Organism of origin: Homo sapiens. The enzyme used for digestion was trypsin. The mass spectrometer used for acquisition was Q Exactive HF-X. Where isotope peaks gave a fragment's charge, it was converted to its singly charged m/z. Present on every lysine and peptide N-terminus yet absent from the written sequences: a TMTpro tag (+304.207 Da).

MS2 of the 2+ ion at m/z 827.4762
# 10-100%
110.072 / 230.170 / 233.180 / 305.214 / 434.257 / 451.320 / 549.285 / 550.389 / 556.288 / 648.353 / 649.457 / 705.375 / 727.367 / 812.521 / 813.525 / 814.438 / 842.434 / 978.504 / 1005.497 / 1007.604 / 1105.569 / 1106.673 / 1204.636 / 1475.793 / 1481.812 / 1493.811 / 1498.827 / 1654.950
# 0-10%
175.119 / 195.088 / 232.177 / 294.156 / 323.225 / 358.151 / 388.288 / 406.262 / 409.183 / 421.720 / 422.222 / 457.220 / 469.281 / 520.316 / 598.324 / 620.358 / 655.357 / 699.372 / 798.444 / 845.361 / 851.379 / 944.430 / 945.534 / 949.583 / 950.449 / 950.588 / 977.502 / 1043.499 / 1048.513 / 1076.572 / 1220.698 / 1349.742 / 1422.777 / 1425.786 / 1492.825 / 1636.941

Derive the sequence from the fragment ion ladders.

Charge 2+ and m/z 827.4762 put the neutral mass of the precursor at 1652.938 Da.

y ladder (C-terminus first), start = water + proton (19.018):
y1 451.320: +432.302 = K(+304.21)
y2 550.389: +99.069 = V
y3 649.457: +99.068 = V
y4 812.521: +163.064 = Y
y5 949.583: +137.062 = H
y(n) 1220.698: +271.115 = a gap consistent with D + R
What is left from the last y ion to MH+: 433.25 = E with the terminal +304.21

b series (read from the N-terminus; start 1.007, a proton):
b1 434.257: +433.250 = E with the terminal +304.21
b2 549.285: +115.028 = D
b3 648.353: +99.068 = V
b4 705.375: +57.022 = G
b5 842.434: +137.059 = H
b6 1005.497: +163.063 = Y
Final b -> MH+ less water: 630.44 = a stretch that the mass alone does not identify

Answer: the peptide is EDVGHYVVK, with calculated mass 1652.938 Da.

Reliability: 0.99
Interpreted peaks: {"110.072": "imm(H)", "195.088": "internal-GH", "294.156": "internal-VGH", "305.214": "intact tag", "358.151": "internal-GHY", "406.262": "a1", "409.183": "internal-DVGH", "421.720": "b5++", "422.222": "b5++ isotope", "434.257": "b1", "451.320": "y1", "457.220": "internal-VGHY", "549.285": "b2", "550.389": "y2", "620.358": "a3", "648.353": "b3", "649.457": "y3", "705.375": "b4", "812.521": "y4", "814.438": "a5", "842.434": "b5", "949.583": "y5", "977.502": "a6", "1005.497": "b6", "1220.698": "y8"}